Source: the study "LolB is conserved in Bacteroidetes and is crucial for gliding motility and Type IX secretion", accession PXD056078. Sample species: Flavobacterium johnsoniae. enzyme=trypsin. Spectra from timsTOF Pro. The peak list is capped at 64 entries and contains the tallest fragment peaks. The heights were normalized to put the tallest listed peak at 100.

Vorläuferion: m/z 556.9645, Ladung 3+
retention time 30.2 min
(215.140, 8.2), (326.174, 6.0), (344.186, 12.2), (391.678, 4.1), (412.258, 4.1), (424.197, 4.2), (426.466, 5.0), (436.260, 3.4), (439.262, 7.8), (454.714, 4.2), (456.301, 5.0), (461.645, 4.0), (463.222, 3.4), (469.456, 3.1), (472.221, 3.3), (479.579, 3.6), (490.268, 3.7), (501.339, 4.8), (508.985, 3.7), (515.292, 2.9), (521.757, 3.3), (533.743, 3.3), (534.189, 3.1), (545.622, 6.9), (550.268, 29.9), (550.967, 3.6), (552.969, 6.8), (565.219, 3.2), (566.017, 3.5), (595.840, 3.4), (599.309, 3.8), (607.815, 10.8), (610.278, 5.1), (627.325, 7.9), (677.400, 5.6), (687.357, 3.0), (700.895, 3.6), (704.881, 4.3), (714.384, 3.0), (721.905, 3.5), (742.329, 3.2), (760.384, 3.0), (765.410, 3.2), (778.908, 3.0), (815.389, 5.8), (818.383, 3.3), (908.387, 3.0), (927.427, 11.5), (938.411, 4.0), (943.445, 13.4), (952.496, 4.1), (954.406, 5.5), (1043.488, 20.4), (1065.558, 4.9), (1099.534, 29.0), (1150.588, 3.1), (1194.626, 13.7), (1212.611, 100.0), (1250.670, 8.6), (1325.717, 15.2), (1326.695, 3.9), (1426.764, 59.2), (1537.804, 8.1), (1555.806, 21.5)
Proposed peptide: IETIIGVQGMHQTNK
ID confidence: 50%
Alternative assignments: IETILGVQGMHQTNK 50%
Neutral mass: 1667.872 Da
Assignments, taking the likeliest candidate: {"a2": 215.140, "b3-H2O": 326.174, "b3": 344.186, "b4-H2O": 439.262, "y8-H2O(2+)": 463.222, "y8(2+)": 472.221, "y4": 490.268, "y9(2+)": 521.757, "y10(2+)": 550.268, "precursor-H2O(3+)": 550.967, "y5": 627.325, "y13-H2O(2+)": 704.881, "y7": 815.389, "y8": 943.445, "y10": 1099.534, "y11-H2O": 1194.626, "y11": 1212.611, "y12": 1325.717, "y13": 1426.764, "y14-H2O": 1537.804, "y14": 1555.806}